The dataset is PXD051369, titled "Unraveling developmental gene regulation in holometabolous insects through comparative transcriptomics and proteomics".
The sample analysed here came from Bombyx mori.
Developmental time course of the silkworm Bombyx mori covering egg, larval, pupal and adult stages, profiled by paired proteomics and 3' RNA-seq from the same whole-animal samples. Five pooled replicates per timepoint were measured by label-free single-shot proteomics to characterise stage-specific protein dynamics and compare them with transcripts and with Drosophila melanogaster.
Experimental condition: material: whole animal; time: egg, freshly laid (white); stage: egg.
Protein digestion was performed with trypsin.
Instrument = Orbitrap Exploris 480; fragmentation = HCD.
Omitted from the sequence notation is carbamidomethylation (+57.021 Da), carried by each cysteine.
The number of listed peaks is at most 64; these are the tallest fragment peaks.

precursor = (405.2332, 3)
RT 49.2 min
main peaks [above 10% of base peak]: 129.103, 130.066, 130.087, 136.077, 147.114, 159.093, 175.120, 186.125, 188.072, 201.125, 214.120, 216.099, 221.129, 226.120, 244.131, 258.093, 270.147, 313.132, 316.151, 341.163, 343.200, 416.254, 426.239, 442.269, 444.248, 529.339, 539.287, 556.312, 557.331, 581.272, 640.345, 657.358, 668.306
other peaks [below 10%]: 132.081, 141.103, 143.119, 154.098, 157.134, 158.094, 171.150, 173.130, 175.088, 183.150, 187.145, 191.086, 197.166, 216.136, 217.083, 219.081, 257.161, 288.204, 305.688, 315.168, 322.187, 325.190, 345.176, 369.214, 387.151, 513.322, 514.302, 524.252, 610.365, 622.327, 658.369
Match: KSEVITNVVN(-17.03)K 0.75
Measured neutral mass: 1212.678 Da
Ion assignments: y1-H2O (129.103) | y1-NH3 (130.087) | y1 (147.114) | b2 (216.136) | y2-H2O (226.120) | y2 (244.131) | y5-NH3++ (270.147) | internal TNV (315.168) | internal SEV (316.151) | y3-H2O (325.190) | y3 (343.200) | b3 (345.176) | a4 (416.254) | b4-H2O (426.239) | y4 (442.269) | b4 (444.248) | a5 (529.339) | y5-NH3 (539.287) | y5 (556.312) | b5 (557.331) | y6 (657.358)